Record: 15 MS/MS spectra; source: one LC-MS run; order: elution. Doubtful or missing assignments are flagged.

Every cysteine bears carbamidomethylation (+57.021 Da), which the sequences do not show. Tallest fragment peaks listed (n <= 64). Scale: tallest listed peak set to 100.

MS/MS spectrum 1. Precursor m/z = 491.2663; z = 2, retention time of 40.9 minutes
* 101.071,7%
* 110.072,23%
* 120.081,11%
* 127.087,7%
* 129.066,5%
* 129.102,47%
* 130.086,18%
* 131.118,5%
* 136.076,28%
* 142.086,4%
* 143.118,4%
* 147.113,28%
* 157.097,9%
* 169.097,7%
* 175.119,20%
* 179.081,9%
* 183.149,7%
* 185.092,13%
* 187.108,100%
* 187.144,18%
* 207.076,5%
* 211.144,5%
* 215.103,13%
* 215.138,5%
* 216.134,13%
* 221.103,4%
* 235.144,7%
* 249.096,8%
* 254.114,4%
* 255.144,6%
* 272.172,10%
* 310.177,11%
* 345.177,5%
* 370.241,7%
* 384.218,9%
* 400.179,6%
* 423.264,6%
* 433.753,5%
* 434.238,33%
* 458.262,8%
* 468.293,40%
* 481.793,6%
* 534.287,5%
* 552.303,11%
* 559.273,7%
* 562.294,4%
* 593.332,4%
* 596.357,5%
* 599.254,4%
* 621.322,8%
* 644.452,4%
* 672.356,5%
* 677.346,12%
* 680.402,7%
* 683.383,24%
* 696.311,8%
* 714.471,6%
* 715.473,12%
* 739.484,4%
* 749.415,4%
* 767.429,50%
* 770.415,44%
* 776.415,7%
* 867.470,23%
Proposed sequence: VSDEKIYK
Assignment confidence: 0.65
Peak labels:
129.102: y1-H2O
130.086: y1-NH3
136.076: Y immonium
147.113: y1
169.097: b2-H2O
187.108: b2
310.177: y2
423.264: y3
559.273: b5
672.356: b6
680.402: y5

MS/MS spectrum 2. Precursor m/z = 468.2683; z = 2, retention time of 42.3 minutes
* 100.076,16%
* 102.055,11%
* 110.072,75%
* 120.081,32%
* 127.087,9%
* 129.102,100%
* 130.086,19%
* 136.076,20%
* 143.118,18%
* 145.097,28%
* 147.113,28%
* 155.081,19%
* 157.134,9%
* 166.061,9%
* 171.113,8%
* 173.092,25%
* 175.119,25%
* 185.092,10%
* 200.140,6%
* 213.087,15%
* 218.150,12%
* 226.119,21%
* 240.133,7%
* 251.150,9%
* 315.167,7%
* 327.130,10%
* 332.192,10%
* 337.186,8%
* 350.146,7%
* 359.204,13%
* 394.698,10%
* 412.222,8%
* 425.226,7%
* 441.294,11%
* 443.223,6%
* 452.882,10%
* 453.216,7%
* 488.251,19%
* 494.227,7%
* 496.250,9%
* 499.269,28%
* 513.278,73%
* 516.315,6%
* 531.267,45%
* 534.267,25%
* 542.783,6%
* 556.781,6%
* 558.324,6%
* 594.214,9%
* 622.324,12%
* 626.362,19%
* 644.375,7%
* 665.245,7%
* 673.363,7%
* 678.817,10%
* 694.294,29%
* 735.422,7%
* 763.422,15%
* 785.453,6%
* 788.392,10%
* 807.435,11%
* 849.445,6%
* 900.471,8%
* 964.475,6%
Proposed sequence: unidentified
Seems to contain ions of: RLQDIHPDHEDAINAK/4 at m/z 468.74, with y1 147.113, y2 218.150, y3 332.192, b4 513.278, y5 516.315, b5 626.362, b6 763.422

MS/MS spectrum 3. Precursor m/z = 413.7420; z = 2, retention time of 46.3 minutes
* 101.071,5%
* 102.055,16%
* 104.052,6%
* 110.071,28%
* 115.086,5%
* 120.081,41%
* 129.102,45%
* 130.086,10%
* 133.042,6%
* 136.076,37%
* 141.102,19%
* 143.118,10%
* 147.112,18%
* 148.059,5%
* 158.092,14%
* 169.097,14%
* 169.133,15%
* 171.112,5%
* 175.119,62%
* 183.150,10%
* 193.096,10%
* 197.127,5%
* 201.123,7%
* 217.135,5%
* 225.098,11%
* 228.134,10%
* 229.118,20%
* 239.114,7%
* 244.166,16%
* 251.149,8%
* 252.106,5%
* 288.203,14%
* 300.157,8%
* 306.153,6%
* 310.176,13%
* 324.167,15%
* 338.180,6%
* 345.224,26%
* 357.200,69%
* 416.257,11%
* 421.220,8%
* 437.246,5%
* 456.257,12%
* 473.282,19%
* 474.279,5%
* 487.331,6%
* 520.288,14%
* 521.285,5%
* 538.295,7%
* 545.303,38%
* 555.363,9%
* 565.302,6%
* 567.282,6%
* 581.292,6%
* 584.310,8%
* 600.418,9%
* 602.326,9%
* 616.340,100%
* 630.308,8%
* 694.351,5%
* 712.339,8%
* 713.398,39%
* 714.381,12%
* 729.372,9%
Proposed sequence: LPAEQLR
Assignment confidence: 0.95
Mods: none
Bond coverage: 6 of 6
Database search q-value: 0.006
Peak labels:
101.071: Q immonium
102.055: E immonium
158.092: y1-NH3
175.119: y1
183.150: a2
288.203: y2
300.157: y5-NH3^2
357.200: y6^2
416.257: y3
545.303: y4
616.340: y5
713.398: y6

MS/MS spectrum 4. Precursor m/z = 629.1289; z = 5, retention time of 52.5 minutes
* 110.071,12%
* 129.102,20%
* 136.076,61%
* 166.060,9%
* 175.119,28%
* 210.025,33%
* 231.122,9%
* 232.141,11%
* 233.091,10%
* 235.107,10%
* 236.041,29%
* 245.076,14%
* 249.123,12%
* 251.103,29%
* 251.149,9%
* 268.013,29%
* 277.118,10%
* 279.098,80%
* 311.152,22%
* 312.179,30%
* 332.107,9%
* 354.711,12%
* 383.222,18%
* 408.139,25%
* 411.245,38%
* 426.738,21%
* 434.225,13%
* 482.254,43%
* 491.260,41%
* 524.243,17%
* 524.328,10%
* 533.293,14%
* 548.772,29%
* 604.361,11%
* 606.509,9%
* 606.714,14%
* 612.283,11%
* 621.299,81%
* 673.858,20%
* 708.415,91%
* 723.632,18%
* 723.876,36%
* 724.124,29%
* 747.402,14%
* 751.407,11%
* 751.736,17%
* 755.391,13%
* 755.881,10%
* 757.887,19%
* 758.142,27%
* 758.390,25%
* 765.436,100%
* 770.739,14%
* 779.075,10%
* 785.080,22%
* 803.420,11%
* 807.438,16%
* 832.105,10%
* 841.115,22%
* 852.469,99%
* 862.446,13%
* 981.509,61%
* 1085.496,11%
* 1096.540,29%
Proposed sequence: IHDTDRPKPVREPSRPQLETPAPYEGR
Assignment confidence: 0.90
Mods: none
Bond coverage: 9 of 26
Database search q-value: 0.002
Peak labels:
110.071: H immonium
136.076: Y immonium
175.119: y1
232.141: y2
251.149: b2
311.152: y5^2
332.107: internal DTD
482.254: b8^2
524.243: y4
606.509: y26^5
606.714: y26^5 iso1
621.299: y5
751.407: b19^3
751.736: b19^3 iso1
785.080: b20^3
841.115: b22^3

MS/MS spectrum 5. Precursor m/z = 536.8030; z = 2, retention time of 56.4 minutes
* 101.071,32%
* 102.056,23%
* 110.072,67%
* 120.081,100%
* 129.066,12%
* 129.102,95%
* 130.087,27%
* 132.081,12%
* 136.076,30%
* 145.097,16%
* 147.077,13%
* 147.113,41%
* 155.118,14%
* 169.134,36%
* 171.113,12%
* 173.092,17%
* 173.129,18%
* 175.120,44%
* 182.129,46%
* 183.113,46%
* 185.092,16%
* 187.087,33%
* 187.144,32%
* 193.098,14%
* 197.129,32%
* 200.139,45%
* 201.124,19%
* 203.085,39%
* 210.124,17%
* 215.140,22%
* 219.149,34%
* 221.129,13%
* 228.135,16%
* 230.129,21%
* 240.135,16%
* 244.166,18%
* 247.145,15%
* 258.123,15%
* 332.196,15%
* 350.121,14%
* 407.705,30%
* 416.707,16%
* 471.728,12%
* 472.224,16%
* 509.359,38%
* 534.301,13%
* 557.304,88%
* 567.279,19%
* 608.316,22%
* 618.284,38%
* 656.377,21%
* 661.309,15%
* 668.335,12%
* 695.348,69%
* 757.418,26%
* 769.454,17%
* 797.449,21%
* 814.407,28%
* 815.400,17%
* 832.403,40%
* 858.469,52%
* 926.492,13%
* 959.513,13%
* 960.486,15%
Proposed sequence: ITTTVPEGVR
Assignment confidence: 0.95
Mods: none
Bond coverage: 6 of 9
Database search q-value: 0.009
Peak labels:
102.056: E immonium
175.120: y1
187.144: a2
197.129: b2-H2O
215.140: b2
557.304: y5
656.377: y6
757.418: y7
858.469: y8
959.513: y9

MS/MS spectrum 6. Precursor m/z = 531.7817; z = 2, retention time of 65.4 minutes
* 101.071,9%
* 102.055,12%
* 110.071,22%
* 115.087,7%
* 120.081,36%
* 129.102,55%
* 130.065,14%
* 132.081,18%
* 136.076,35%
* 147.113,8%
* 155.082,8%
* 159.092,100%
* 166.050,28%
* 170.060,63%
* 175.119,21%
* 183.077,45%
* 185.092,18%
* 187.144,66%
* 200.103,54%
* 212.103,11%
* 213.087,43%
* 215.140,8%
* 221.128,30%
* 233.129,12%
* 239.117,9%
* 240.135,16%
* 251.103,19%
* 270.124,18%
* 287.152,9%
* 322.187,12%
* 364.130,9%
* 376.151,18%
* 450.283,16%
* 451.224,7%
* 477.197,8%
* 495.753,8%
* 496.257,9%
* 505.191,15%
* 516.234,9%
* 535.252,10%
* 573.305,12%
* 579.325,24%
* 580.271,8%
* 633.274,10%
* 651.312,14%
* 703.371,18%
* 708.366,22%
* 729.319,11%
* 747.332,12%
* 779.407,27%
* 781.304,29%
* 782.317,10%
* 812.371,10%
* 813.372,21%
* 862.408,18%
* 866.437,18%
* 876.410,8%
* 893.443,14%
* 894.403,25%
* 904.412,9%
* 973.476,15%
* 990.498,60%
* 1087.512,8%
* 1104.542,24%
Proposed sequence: VPYSDVNLR
Assignment confidence: 0.60
Peak labels:
136.076: Y immonium
175.119: y1
703.371: y6
866.437: y7

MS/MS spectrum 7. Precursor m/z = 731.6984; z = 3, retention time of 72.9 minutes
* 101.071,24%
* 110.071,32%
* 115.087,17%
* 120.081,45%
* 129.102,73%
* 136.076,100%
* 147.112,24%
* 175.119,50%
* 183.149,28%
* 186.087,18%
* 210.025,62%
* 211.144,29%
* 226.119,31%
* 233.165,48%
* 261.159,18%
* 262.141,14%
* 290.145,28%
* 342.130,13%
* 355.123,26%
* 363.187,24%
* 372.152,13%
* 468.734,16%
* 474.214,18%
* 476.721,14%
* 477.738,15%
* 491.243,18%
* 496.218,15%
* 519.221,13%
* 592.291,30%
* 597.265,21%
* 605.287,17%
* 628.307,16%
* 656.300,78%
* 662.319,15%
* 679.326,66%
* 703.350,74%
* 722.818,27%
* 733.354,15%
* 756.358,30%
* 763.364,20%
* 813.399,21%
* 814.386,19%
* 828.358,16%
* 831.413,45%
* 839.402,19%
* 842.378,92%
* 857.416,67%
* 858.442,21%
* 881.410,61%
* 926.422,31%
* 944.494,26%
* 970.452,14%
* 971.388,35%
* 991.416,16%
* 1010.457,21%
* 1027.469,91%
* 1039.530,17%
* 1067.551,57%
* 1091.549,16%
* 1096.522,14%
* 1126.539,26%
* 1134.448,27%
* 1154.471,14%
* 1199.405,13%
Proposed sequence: FITEHQTPLVGQYSTQTDK
Assignment confidence: 0.99
Mods: none
Bond coverage: 15 of 18
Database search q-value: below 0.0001
Peak labels:
101.071: Q immonium
110.071: H immonium
120.081: F immonium
129.102: y1-H2O
136.076: Y immonium
147.112: y1
183.149: internal PL-CO
186.087: internal GQ
211.144: internal PL
233.165: a2
261.159: b2
262.141: y2
363.187: y3
468.734: b8-H2O^2
474.214: y4-NH3
476.721: y8-H2O^2
477.738: b8^2
491.243: b4
496.218: internal TEHQ
592.291: y5
628.307: b5
679.326: y6
756.358: b6
839.402: b7-H2O
842.378: y7
857.416: b7
970.452: y8
1010.457: y9-NH3
1027.469: y9
1067.551: b9
1126.539: y10

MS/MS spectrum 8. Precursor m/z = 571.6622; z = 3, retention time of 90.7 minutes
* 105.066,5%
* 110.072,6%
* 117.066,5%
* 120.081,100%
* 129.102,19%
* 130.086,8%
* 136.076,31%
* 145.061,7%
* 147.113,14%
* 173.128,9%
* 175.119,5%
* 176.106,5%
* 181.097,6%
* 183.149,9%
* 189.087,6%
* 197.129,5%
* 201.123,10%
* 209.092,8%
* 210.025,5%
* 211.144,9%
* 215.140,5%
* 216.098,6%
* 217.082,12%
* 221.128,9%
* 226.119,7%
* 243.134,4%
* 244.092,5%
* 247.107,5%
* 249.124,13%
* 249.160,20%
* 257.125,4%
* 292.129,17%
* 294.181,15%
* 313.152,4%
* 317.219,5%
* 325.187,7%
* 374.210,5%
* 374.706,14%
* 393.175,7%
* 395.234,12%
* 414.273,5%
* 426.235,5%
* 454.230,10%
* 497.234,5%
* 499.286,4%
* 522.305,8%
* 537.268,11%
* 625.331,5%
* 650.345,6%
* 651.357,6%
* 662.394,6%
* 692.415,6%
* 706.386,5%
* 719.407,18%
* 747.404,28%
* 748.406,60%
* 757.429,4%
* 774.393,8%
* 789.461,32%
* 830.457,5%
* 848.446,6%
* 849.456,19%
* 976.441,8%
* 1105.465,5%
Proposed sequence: VTPQGVDKVPGIFISR
Assignment confidence: 0.75
Peak labels:
120.081: F immonium
173.128: a2
175.119: y1
201.123: b2
395.234: y7^2
426.235: b4
497.234: internal PQGVD
522.305: y4
625.331: internal PQGVDK
692.415: y6
789.461: y7

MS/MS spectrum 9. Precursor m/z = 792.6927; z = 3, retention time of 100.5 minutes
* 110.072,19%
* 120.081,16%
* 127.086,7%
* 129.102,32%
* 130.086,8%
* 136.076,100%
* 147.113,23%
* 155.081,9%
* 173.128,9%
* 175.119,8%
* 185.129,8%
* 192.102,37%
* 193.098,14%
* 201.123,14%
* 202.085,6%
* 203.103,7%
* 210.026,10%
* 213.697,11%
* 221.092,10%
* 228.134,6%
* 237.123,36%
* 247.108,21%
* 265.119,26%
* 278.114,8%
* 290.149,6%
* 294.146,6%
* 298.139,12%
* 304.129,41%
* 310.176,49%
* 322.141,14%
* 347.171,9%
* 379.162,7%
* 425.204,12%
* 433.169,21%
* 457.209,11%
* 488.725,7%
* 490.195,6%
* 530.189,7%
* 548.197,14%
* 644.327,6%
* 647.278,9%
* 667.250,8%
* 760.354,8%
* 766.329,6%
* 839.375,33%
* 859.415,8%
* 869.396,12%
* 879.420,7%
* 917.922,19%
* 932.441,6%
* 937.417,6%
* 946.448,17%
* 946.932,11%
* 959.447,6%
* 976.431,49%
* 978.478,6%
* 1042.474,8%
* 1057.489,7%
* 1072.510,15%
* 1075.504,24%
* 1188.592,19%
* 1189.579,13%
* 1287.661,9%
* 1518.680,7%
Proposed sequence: none found

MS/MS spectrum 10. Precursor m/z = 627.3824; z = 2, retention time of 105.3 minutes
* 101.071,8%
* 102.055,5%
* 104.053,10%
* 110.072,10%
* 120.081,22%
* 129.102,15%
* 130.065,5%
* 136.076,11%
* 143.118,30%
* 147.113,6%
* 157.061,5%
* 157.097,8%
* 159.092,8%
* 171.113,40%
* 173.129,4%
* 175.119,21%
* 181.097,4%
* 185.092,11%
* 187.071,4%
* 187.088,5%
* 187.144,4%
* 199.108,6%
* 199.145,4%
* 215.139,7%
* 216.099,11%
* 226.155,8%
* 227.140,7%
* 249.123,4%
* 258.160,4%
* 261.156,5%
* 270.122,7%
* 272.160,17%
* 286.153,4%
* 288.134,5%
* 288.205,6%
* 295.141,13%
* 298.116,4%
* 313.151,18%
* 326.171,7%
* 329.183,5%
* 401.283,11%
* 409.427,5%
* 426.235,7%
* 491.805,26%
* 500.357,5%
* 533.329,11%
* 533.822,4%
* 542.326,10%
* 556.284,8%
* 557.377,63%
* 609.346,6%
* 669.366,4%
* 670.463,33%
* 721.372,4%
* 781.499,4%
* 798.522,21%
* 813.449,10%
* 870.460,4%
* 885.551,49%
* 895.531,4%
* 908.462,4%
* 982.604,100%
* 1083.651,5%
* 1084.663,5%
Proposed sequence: no reliable match

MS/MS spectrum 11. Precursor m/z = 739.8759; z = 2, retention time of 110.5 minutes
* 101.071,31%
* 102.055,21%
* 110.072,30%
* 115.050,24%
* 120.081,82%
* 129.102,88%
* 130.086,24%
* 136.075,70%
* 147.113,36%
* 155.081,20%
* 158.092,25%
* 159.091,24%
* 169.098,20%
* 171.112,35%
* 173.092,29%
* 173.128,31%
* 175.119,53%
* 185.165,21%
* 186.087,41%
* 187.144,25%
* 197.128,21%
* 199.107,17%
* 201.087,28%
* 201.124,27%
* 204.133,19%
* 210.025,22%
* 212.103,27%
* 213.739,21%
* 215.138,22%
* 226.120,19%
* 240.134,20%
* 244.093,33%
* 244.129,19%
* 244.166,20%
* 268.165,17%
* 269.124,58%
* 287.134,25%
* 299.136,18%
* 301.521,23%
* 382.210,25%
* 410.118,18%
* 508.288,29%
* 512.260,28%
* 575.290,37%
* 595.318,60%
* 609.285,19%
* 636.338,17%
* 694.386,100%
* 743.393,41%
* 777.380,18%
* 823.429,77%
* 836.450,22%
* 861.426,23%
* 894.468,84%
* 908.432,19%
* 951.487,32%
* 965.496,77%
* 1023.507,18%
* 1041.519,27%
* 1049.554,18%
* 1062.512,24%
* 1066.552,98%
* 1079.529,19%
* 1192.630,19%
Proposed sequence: NATLQDSLDQFVK
Assignment confidence: 0.98
Mods: none
Bond coverage: 7 of 12
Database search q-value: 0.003
Peak labels:
101.071: Q immonium
120.081: F immonium
129.102: y1-H2O
130.086: y1-NH3
147.113: y1
158.092: a2
186.087: b2
269.124: b3-H2O
287.134: b3
382.210: b4-H2O
636.338: y5
836.450: y7
951.487: y8
1062.512: y9-NH3
1079.529: y9
1192.630: y10

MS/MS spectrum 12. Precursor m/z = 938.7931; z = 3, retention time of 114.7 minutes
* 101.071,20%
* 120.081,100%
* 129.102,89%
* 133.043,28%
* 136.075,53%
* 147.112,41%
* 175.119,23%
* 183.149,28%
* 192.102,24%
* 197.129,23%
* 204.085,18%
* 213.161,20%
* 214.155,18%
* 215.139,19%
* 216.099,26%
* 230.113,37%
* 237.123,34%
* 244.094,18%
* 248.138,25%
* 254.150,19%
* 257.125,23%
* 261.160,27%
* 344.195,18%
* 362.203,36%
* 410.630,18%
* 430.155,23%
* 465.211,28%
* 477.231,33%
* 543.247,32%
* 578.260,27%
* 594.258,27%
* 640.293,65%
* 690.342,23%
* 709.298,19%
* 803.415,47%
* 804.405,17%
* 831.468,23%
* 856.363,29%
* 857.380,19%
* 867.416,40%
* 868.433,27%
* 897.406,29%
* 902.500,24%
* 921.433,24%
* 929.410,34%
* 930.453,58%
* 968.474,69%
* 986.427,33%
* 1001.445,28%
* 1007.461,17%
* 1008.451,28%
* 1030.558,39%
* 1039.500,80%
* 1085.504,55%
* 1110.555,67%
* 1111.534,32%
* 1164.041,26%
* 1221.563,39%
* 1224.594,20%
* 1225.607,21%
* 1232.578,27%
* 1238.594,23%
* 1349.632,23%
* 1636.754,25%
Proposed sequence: not identified

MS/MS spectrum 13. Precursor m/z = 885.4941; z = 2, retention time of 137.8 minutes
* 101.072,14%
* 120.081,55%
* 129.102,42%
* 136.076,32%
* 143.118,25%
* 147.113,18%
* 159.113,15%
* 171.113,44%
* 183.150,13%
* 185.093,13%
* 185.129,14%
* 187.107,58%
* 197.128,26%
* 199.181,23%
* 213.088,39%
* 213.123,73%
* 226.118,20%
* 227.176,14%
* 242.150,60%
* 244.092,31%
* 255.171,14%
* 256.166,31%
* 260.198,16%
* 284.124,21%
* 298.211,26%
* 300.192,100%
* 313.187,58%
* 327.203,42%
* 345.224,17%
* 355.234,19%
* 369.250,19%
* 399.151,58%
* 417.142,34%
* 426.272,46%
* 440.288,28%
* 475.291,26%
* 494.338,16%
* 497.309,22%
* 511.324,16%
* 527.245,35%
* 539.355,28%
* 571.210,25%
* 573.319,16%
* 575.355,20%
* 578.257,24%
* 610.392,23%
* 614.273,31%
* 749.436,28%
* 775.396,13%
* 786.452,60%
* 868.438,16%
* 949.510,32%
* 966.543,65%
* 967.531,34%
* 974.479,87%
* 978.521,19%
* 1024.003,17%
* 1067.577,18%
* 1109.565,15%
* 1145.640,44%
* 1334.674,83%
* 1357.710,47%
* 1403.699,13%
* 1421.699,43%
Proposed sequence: SVLLPDPVYPNPAFLK
Assignment confidence: 0.99
Mods: none
Bond coverage: 9 of 15
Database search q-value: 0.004
Peak labels:
120.081: F immonium
129.102: y1-H2O
136.076: Y immonium
147.113: y1
159.113: a2
187.107: b2
260.198: y2
300.192: b3
573.319: y10^2
575.355: y5
786.452: y7
949.510: y8
966.543: b9-H2O
1145.640: y10
1357.710: y12
Likely also present: AVAALLAVPDADKSPQMNEFLSQIK/3 at m/z 886.14, with b2 171.113, b3 242.150, b4 313.187, b5 426.272, y4 475.291, b6 539.355, b7 610.392, y8 978.521, y9 1109.565, y11 1334.674, y12 1421.699

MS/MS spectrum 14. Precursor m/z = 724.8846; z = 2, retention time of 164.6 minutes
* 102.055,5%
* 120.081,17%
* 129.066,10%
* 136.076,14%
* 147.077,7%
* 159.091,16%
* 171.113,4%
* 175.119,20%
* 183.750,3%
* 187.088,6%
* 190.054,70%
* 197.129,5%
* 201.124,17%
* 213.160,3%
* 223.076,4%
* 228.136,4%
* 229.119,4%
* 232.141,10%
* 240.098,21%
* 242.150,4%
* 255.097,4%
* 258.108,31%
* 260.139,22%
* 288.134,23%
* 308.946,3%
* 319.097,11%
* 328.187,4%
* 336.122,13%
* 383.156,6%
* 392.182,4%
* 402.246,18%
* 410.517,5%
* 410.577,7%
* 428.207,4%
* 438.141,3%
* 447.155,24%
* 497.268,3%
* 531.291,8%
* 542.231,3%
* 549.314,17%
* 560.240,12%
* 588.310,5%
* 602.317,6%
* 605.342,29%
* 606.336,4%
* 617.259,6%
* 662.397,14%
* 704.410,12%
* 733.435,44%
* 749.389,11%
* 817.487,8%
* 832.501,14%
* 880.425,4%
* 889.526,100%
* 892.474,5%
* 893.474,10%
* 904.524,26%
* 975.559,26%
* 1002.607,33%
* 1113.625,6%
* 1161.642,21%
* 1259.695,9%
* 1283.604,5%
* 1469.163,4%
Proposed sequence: unassigned

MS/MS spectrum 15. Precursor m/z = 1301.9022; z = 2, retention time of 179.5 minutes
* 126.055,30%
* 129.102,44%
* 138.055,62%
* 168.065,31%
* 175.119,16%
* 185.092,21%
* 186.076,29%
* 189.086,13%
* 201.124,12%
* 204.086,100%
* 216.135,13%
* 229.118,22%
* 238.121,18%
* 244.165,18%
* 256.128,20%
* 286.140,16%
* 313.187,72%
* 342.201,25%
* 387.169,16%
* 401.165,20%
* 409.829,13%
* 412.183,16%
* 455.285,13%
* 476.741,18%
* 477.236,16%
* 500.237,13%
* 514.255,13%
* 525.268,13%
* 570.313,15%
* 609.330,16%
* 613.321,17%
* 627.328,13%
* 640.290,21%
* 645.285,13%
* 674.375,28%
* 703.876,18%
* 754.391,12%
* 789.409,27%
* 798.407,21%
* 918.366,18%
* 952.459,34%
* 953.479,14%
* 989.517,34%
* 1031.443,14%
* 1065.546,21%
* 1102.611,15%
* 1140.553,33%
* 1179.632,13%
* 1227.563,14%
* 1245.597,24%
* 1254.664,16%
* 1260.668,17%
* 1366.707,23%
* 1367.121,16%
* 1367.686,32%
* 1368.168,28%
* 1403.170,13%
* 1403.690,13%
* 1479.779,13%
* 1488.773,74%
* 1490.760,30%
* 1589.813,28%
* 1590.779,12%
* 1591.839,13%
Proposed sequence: no peptide assigned

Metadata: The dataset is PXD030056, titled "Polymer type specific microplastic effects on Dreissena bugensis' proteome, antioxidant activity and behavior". The sample comes from Dreissena rostriformis bugensis. Recorded for this sample: material: digestive gland. The protease here was trypsin. Instrument used: Q Exactive HF-X.